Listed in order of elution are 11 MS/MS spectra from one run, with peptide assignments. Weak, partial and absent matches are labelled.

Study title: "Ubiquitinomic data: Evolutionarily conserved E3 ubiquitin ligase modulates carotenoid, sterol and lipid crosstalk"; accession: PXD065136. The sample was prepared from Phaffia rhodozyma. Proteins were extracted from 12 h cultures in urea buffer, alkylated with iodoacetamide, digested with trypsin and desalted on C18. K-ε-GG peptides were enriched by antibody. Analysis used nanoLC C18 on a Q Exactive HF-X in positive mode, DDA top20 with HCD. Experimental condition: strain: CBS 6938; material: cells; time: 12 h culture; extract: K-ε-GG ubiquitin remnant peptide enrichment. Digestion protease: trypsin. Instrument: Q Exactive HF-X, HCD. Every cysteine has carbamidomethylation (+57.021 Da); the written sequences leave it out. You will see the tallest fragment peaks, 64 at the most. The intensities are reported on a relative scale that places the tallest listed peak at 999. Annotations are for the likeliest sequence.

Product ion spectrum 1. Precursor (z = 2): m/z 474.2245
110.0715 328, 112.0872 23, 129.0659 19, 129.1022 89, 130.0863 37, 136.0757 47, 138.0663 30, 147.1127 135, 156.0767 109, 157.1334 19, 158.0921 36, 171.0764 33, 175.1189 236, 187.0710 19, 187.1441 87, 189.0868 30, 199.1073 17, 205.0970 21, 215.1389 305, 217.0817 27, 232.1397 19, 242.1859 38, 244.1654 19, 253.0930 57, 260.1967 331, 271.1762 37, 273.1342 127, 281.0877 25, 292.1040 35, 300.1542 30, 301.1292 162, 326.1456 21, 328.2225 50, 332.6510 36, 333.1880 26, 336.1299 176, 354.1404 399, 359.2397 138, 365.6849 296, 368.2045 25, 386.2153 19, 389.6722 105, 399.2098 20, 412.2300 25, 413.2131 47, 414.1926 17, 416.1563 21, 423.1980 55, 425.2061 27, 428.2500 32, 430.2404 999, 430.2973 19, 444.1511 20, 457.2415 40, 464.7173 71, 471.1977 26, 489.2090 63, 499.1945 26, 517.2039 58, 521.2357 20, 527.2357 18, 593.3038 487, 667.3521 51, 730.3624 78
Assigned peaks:
430.2404  y4
593.3038  y5
354.1404  b3
110.0715  Imm-H
365.6849  y6^2+
175.1189  y1
336.1299  b3-H2O
301.1292  internal HY
273.1342  internal HY-CO
730.3624  y6
464.7173  p-H2O^2+
489.2090  a4
517.2039  b4
253.0930  internal DH
423.1980  y7^2+
413.2131  y4-NH3
136.0757  Imm-Y
158.0921  y1-NH3
189.0868  a2
217.0817  b2
499.1945  b4-H2O
333.1880  y3
412.2300  y4-H2O
112.0872  Imm-R-NH3
416.1563  internal DHY
326.1456  a3
232.1397  y2
414.1926  y7-H2O^2+
199.1073  internal PT
Ranking: {"TDHYPTGR at M+1": 0.99}
Modifications: none | Chemical formula: C40H59N13O14 | Explained intensity: 66% | Source protein: Inositol hexakisphosphate-domain-containing protein (A0A0F7SLK0) | Observed mass: 946.434 Da (M+1 peak) | Order not shown by the fragments: none

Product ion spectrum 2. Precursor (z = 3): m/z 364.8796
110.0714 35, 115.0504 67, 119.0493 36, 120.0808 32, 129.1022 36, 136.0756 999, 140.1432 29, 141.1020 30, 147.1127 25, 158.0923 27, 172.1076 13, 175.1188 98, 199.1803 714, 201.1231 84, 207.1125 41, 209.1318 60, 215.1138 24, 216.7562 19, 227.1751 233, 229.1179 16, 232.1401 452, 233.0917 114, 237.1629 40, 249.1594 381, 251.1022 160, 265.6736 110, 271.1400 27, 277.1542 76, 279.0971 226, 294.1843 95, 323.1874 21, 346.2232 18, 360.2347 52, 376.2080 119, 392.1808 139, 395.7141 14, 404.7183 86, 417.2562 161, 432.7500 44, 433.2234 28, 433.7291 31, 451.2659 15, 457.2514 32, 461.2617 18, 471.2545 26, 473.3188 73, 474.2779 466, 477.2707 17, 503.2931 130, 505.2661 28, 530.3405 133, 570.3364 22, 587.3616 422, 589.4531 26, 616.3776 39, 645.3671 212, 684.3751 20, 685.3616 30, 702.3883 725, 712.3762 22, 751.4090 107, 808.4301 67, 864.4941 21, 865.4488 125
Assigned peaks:
136.0756  Imm-Y
702.3883  y5
199.1803  a2
474.2779  y3
232.1401  y2
587.3616  y4
249.1594  internal LY-CO
227.1751  b2
279.0971  internal YD
251.1022  internal YD-CO
392.1808  internal LYD
865.4488  y6
175.1188  y1
294.1843  y4^2+
201.1231  internal DI-CO
277.1542  internal LY
457.2514  y3-NH3
685.3616  y5-NH3
505.2661  b4
158.0923  y1-NH3
471.2545  internal DIK(+114.04)
215.1138  y2-NH3
570.3364  y4-NH3
684.3751  y5-H2O
477.2707  a4
229.1179  internal DI
Ranking: {"ILYDIK(+114.04)GR at M+1": 0.99}
Modifications: a diglycine remnant of ubiquitin on K6 | Chemical formula: C49H82N14O14 | Explained intensity: 72% | Source protein: 40S ribosomal protein S4 (A0A0F7SUM4) | Observed mass: 1091.617 Da (M+1 peak) | Order not shown by the fragments: none

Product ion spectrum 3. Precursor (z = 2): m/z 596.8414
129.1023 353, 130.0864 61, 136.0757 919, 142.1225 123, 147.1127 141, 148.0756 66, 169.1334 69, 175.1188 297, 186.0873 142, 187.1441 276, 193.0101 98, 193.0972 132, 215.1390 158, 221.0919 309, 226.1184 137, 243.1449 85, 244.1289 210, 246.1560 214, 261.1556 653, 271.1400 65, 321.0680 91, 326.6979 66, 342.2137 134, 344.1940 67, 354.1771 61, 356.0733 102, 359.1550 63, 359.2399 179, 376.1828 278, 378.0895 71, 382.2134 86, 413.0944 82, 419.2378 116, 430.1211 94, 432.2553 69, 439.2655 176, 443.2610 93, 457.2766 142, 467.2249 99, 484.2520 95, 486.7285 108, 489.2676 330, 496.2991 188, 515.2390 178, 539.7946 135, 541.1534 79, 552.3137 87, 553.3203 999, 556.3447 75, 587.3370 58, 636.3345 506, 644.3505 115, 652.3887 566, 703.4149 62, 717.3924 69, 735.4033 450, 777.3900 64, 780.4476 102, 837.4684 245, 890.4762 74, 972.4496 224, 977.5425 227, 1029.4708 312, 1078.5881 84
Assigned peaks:
261.1556  y2
636.3345  y5
735.4033  y6
129.1023  y1-H2O
489.2676  y4
376.1828  y3
187.1441  a2
977.5425  y7
244.1289  y2-NH3
439.2655  b3-H2O
215.1390  b2
457.2766  b3
147.1127  y1
539.7946  y8^2+
443.2610  internal TK(+114.04)V
243.1449  y2-H2O
1078.5881  y8
556.3447  b4
717.3924  y6-H2O
359.1550  y3-NH3
703.4149  b5
130.0864  y1-NH3
587.3370  p-H2O^2+
Ranking: {"LTK(+114.04)VFLDNK at M+1": 0.99}
Modifications: a diglycine remnant of ubiquitin on K3 | Chemical formula: C54H90N14O16 | Explained intensity: 39% | Source protein: 40S ribosomal protein S7 (A0A0F7SW97) | Observed mass: 1191.668 Da (M+1 peak) | Order not shown by the fragments: none

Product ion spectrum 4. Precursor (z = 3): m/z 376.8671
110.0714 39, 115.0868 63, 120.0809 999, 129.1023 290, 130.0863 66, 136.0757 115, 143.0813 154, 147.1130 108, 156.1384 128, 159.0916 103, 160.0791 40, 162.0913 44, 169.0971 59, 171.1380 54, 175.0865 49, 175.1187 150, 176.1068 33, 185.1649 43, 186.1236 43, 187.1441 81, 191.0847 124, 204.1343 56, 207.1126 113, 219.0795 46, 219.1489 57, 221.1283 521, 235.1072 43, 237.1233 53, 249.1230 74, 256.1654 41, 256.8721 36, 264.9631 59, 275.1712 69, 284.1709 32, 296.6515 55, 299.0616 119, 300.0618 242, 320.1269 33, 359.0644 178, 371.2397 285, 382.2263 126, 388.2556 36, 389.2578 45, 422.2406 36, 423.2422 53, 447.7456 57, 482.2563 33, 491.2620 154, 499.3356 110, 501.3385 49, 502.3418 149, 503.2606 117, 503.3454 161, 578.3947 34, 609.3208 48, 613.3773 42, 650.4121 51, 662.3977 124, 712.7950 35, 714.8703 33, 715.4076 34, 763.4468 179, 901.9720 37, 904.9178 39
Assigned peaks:
120.0809  Imm-F
371.2397  y3
763.4468  y6
491.2620  y8^2+
175.1187  y1
382.2263  y6^2+
662.3977  y5
136.0757  Imm-Y
207.1126  a2
499.3356  y4
447.7456  y7^2+
235.1072  b2
186.1236  y3^2+
320.1269  internal SMT
482.2563  y8-H2O^2+
Ranking: {"FSMTYKPVR": 0.99}
Modifications: none | Chemical formula: C52H81N13O13S | Explained intensity: 38% | Source protein: 40s ribosomal protein s15 (A0A0F7SH42) | Observed mass: 1127.579 Da | Order not shown by the fragments: P7-V8

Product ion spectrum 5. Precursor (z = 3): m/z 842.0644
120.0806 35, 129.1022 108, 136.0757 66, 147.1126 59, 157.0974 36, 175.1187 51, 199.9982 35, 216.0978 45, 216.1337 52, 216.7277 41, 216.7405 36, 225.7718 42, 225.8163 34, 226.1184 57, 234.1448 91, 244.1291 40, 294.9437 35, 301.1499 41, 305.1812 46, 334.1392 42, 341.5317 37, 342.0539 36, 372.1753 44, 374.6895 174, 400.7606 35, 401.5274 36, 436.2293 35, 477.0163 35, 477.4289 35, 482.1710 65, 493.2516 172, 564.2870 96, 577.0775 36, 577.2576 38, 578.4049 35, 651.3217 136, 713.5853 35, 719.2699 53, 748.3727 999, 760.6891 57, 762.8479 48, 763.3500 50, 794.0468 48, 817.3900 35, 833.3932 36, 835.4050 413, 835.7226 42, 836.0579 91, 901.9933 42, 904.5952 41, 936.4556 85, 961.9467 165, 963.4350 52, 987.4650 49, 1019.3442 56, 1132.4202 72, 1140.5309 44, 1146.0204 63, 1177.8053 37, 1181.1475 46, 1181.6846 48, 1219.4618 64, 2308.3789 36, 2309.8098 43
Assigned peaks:
961.9467  y17^2+
129.1022  y1-H2O
836.0579  p-NH3^3+
234.1448  y2
936.4556  b11-H2O
147.1126  y1
226.1184  b3-H2O
760.6891  y21^3+
216.1337  a3
305.1812  y3
1140.5309  y21^2+
835.7226  p-H2O^3+
301.1499  b4
244.1291  b3
577.2576  b13-NH3^2+
120.0806  Imm-F
Ranking: {"GSVGGDKPQGASEEEQRPDFFASK at M+1": 0.90}
Modifications: none | Chemical formula: C107H163N31O40 | Explained intensity: 22% | Source protein: Uncharacterized protein (A0A0F7SNA0) | Observed mass: 2523.171 Da (M+1 peak) | Order not shown by the fragments: G1-V3, G5-K7, P8-F21

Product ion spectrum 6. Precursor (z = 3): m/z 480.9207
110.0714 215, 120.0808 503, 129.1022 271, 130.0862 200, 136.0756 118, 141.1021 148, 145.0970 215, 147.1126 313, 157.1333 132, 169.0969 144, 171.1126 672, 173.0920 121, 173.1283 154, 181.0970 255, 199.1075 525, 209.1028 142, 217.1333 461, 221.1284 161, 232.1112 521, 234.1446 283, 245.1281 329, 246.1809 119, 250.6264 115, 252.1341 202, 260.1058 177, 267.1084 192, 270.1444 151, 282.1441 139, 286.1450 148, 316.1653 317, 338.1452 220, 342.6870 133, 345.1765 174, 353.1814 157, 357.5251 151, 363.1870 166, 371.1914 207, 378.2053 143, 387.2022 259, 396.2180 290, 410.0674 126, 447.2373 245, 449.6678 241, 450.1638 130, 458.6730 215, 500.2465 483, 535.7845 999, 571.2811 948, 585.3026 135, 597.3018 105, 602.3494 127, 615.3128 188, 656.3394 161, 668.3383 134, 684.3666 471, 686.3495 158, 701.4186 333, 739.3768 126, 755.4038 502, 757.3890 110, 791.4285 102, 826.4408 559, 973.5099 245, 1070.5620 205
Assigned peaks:
535.7845  y10^2+
571.2811  y5
171.1126  a2
826.4408  y8
199.1075  b2
120.0808  Imm-F
755.4038  y7
500.2465  y4
684.3666  y6
217.1333  internal PF-CO
245.1281  internal PF
316.1653  internal APF
147.1126  y1
234.1446  y2
129.1022  y1-H2O
387.2022  internal APFA
181.0970  b2-H2O
973.5099  y9
447.2373  y13^3+
338.1452  internal AHE
110.0714  Imm-H
371.1914  b4
1070.5620  y10
252.1341  internal PTA-H2O
130.0862  y1-NH3
267.1084  internal HE
615.3128  b6
345.1765  y3-H2O
363.1870  y3
686.3495  b7
353.1814  b4-H2O
270.1444  internal PTA
141.1021  internal AP-CO
286.1450  y5^2+
169.0969  internal AP
378.2053  y7^2+
209.1028  internal AH
282.1441  b3-H2O
585.3026  internal PTAPFA
668.3383  b7-H2O
342.6870  y6^2+
739.3768  b8-H2O
173.0920  y3-H2O^2+
250.6264  y4^2+
757.3890  b8
597.3018  b6-H2O
Ranking: {"TPTAPFAAIAHESK": 0.95}
Modifications: none | Chemical formula: C65H101N17O20 | Explained intensity: 79% | Source protein: GMP synthase [glutamine-hydrolyzing] (A0A0F7SW37) | Observed mass: 1439.740 Da | Order not shown by the fragments: T3-A4

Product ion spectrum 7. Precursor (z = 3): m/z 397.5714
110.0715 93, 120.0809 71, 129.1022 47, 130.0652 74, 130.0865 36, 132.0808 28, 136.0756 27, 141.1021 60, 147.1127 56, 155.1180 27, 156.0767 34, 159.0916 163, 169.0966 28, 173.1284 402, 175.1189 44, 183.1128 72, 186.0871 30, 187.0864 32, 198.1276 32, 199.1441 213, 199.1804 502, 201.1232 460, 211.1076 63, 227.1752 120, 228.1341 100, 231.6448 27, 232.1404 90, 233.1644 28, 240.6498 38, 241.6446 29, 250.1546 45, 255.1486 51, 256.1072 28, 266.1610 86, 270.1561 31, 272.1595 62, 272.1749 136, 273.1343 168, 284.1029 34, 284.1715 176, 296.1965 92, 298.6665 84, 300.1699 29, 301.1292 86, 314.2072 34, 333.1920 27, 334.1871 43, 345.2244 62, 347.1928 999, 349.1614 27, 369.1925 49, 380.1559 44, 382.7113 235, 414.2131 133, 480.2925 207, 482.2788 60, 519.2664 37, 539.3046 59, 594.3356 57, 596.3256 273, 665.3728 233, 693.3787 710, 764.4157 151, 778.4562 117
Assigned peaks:
347.1928  y7^2+
693.3787  y7
199.1804  a2
201.1232  internal LS
173.1284  internal LS-CO
596.3256  y6
382.7113  y8^2+
764.4157  y8
227.1752  b2
110.0715  Imm-H
296.1965  b3-H2O
232.1404  y2
298.6665  y6^2+
183.1128  internal LS-H2O
272.1595  internal SLA
345.2244  y3
482.2788  y4
141.1021  internal AP-CO
539.3046  y5
175.1189  y1
519.2664  internal PGGHLG
314.2072  b3
270.1561  y5^2+
241.6446  y4^2+
169.0966  internal AP
349.1614  internal PGGH
Ranking: {"LLSLAPGGHLGR": 0.99}
Modifications: none | Chemical formula: C53H91N17O14 | Explained intensity: 63% | Source protein: 60s ribosomal protein l4 l1 l2 (A0A0F7SLF2) | Observed mass: 1189.692 Da | Order not shown by the fragments: none

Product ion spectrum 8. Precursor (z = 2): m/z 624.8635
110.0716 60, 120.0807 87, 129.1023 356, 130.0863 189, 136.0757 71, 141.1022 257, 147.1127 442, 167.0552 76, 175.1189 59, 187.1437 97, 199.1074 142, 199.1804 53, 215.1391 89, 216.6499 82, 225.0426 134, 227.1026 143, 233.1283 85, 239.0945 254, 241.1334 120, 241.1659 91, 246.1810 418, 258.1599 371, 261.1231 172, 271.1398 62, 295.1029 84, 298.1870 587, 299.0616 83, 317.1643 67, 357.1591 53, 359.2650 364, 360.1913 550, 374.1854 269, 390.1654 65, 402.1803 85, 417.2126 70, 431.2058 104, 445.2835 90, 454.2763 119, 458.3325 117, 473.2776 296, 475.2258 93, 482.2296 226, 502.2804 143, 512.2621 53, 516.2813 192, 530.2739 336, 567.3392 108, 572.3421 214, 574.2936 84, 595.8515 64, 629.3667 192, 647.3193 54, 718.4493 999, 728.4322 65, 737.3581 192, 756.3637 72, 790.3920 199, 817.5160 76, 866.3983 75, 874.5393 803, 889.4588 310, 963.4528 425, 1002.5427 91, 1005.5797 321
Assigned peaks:
718.4493  y6
874.5393  y8
360.1913  internal VPY
147.1127  y1
246.1810  y2
359.2650  y3
129.1023  y1-H2O
530.2739  b4
1005.5797  y9
889.4588  b7
473.2776  internal PYVI
374.1854  b2
572.3421  internal PYVIV
790.3920  b6
130.0863  y1-NH3
261.1231  internal PY
502.2804  a4
458.3325  y4
431.2058  b3
1002.5427  b8
233.1283  internal PY-CO
817.5160  y7
136.0757  Imm-Y
417.2126  internal GVPY
357.1591  b2-NH3
512.2621  b4-H2O
Ranking: {"K(+114.04)MGVPYVIVK at M+1": 0.99}
Modifications: a diglycine remnant of ubiquitin on K1 | Chemical formula: C58H98N14O14S | Explained intensity: 58% | Source protein: 60S ribosomal protein L8 (A0A0F7SPL4) | Observed mass: 1247.712 Da (M+1 peak) | Order not shown by the fragments: P5-Y6

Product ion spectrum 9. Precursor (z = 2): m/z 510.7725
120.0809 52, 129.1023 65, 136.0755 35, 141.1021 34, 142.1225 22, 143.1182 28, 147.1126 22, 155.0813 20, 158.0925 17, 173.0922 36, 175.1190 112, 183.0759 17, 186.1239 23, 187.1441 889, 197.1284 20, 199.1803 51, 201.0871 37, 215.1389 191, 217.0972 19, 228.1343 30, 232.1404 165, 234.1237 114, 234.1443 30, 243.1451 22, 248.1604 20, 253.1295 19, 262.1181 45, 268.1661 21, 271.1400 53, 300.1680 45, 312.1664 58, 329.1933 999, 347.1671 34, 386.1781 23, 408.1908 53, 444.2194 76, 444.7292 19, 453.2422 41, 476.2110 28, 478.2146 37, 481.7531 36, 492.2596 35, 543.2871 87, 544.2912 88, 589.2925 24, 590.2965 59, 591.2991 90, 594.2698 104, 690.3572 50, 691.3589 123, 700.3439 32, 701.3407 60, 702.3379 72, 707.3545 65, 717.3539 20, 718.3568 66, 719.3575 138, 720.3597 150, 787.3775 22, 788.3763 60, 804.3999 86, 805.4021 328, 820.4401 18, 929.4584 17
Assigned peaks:
329.1933  y3
187.1441  a2
805.4021  y7 M+1
215.1389  b2
232.1404  y2
234.1237  internal NF-CO
175.1190  y1
544.2912  y5 M+1
543.2871  y5
804.3999  y7
444.2194  y4
788.3763  y7-NH3 M+1
312.1664  y3-NH3
120.0809  Imm-F
262.1181  internal NF
228.1343  internal LN
476.2110  internal NFVD
787.3775  y7-NH3
197.1284  b2-H2O
155.0813  internal PG
158.0925  y1-NH3
Ranking: {"TLNFVDPGR at M+2": 0.99}
Modifications: none | Chemical formula: C45H71N13O14 | Explained intensity: 64% | Source protein: RNA 3'-terminal phosphate cyclase (A0A0F7SQ43) | Observed mass: 1019.530 Da (M+2 peak) | Order not shown by the fragments: T1-L2, N3-F4

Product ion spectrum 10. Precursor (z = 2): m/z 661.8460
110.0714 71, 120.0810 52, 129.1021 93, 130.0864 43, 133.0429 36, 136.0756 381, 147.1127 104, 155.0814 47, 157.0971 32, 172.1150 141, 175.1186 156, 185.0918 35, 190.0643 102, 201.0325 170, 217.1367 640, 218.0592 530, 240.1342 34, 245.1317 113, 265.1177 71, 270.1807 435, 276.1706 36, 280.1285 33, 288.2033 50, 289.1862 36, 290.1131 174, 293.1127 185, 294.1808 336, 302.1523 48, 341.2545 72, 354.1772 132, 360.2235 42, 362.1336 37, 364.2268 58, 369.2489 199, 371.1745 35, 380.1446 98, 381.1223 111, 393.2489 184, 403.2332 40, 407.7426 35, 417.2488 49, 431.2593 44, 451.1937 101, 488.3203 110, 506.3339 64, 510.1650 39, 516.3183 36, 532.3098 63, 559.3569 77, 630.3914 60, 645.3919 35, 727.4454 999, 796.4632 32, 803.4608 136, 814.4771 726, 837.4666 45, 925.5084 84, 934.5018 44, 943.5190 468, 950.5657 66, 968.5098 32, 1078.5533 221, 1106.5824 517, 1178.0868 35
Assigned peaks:
217.1367  a2
1078.5533  y12
803.4608  y9
245.1317  b2
147.1127  y1
129.1021  y1-H2O
532.3098  y6
302.1523  b3
934.5018  y10
431.2593  y5
130.0864  y1-NH3
360.2235  y4
289.1862  y3
371.1745  b4-H2O
645.3919  y7
Ranking: {"MIGSMGTLTAAAAK": 0.99}
Modifications: none | Chemical formula: C55H99N15O18S2 | Explained intensity: 18% | Source protein: Cytochrome b-c1 complex subunit Rieske, mitochondrial (A0A0F7SN54) | Observed mass: 1321.677 Da | Order not shown by the fragments: M1-I2, G6-T7

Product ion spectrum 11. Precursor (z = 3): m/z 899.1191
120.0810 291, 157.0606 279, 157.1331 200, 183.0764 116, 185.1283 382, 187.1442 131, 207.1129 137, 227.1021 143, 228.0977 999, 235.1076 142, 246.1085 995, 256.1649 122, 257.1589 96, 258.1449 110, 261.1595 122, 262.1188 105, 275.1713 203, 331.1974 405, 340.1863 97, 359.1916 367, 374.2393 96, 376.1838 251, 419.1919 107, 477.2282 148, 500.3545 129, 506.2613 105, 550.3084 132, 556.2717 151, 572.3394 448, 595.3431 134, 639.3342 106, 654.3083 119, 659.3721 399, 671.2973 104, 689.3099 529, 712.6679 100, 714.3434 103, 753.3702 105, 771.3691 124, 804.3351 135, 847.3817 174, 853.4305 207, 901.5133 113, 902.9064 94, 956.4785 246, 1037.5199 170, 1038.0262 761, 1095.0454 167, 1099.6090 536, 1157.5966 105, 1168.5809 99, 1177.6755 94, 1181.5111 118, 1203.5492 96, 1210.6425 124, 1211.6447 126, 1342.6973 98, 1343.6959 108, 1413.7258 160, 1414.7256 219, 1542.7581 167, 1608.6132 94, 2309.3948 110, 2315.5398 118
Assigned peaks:
228.0977  b3-H2O
246.1085  b3
1038.0262  y18^2+ M+1
1099.6090  y9
572.3394  y5
331.1974  a4
659.3721  y6
185.1283  internal AI
359.1916  b4
120.0810  Imm-F
157.0606  b2-H2O
1414.7256  y12 M+1
275.1713  y2
157.1331  internal AI-CO
1037.5199  y18^2+
1413.7258  y12
235.1076  internal SF
207.1129  internal SF-CO
550.3084  y9^2+
1211.6447  y10-NH3 M+1
1210.6425  y10-NH3
261.1595  internal IF
901.5133  y7
258.1449  y2-NH3
1343.6959  y11 M+1
419.1919  internal PSFS
262.1188  internal FN
506.2613  b5
1342.6973  y11
374.2393  y3
257.1589  y2-H2O
Ranking: {"SSAIFNPSFSLEADQPTK(+114.04)SPTVQK at M+2": 0.75, "SSAIFN(+0.98)PSFSLEADQPTK(+114.04)SPTVQK at M+1": 0.20}
The extra dalton could be deamidation or an isotope peak.
Source protein: Ph domain protein (A0A0F7SI44) | Observed mass: 2694.335 Da (M+2 peak)